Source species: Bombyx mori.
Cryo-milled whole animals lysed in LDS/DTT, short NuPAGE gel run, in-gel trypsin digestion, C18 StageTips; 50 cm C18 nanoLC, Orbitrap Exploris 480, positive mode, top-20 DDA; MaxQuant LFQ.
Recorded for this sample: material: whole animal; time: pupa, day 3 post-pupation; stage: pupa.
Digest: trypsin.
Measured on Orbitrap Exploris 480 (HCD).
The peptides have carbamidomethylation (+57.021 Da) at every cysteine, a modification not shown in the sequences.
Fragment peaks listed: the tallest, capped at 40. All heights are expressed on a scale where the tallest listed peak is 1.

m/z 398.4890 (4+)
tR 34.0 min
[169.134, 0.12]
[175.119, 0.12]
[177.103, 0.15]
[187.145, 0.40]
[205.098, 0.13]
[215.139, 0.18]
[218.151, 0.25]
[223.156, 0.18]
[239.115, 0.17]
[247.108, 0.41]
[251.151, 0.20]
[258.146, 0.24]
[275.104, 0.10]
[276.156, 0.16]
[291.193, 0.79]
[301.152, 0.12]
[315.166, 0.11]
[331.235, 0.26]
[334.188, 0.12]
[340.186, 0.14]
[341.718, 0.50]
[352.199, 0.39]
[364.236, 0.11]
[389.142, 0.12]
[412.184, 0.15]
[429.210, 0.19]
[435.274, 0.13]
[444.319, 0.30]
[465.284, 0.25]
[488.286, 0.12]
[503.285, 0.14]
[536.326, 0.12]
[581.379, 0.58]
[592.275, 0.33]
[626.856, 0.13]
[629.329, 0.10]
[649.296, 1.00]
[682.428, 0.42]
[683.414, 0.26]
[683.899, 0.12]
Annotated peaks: y1 at 175.119, y5 at 629.329, y5^2 at 315.166, y10^2 at 626.856, y12^3 at 488.286, b4-NH3^2 at 218.151
Suggested sequence: KPLIRPEKPEEVR
Estimated confidence: fairly confident, 90%
Modifications: none
Share of listed intensity explained: 8%
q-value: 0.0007
Precursor neutral mass: 1589.927 Da